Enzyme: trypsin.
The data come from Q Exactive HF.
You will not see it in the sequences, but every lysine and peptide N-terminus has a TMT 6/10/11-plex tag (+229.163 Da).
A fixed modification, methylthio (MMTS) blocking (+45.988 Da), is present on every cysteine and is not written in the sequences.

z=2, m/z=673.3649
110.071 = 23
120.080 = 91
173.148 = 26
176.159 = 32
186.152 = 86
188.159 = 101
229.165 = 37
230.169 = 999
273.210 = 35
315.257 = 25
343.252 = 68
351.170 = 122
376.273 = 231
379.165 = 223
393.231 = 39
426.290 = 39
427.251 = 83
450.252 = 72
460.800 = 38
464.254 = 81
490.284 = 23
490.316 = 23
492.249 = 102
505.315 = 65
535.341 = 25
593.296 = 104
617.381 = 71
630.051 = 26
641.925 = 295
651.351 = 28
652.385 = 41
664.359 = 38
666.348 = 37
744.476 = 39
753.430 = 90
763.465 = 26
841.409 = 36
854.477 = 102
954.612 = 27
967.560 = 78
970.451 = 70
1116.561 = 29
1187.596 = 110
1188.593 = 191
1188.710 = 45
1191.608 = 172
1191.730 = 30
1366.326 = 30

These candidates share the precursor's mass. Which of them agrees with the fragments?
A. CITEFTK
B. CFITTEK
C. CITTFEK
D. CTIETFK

Candidate C, CITTFEK.

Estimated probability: 99%
Assigned peaks:
- 230.169: intact tag
- 376.273: y1
- 379.165: b1
- 351.170: a1
- 593.296: b3
- 492.249: b2
- 854.477: y5
- 120.080: Imm-F
- 753.430: y4
- 464.254: a2
- 967.560: y6
- 970.451: b6
- 505.315: y2
- 652.385: y3
- 664.359: p-H2O²⁺
- 841.409: b5